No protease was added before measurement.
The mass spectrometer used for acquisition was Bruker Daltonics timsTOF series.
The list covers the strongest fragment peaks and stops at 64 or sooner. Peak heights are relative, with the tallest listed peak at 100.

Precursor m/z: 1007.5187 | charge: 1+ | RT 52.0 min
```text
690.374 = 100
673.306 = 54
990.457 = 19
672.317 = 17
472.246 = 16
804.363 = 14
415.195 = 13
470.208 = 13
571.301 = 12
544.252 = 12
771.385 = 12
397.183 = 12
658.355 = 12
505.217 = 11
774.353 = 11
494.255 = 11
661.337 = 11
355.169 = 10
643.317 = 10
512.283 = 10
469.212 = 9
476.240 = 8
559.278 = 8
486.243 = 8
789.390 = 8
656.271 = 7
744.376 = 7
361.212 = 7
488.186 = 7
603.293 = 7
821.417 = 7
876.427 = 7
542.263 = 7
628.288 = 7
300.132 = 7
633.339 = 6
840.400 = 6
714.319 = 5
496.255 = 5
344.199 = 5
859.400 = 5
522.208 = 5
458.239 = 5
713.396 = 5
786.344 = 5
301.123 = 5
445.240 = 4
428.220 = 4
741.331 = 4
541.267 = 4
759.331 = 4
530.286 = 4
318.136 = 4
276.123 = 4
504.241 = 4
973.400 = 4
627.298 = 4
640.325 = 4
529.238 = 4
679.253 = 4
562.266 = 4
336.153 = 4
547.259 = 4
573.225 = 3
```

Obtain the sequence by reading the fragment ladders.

The neutral mass is 1006.511 Da for the 1+ precursor at m/z 1007.5187.

From a start of water plus a proton (19.018), the y ions read from the C-terminal end:
y 494.255: +475.237 = a stretch that the mass alone does not identify
y 690.374: +196.119 = perhaps P + V (order unknown)
y 821.417: +131.043 = M
The gap from the last y ion to the whole peptide (MH+) is 186.10, which corresponds to perhaps S + V (order unknown)

b series, read from the N-terminus, starting from a proton (1.007):
b 415.195: +414.188 = a stretch that the mass alone does not identify
b 661.337: +246.142 = perhaps F + V (order unknown)
b 789.390: +128.053 = Q
b 876.427: +87.037 = S
Difference between MH+ less water and the last b ion: 113.08 = L/I

Given the precursor mass, the b ion at 415.195 and the y ion at 690.374 break bonds that are 97.04 apart: P
Given the precursor mass, the b ion at 415.195 and the y ion at 494.255 break bonds that are 99.08 apart: V
Given the precursor mass, the b ion at 661.337 and the y ion at 494.255 break bonds that are 147.07 apart: F

Putting the steps together: <gap 186.10>MPVFQSL. This is not a full sequence. Read L as L or I.

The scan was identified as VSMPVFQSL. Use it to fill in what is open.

186.10 = VS (calculated 186.100)
Calculated mass 1006.516 Da; observed 1006.511 Da.

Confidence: confident, 99%
Peak identities: 344.199 (internal-PVF), 397.183 (b4-H2O+), 415.195 (b4+), 472.246 (internal-PVFQ), 476.240 (y4-H2O+), 494.255 (y4+), 496.255 (b5-H2O+), 559.278 (internal-PVFQS), 633.339 (a6+), 643.317 (b6-H2O+), 661.337 (b6+), 690.374 (y6+), 771.385 (b7-H2O+), 789.390 (b7+), 821.417 (y7+), 859.400 (b8-NH3+), 876.427 (b8+)
Probable second peptide in the scan: SFTPAWNW (1+, m/z 1008.45): 336.153 (b3+), 504.241 (b5+), 505.217 (y3+), 673.306 (y5+), 774.353 (y6+), 804.363 (b7+)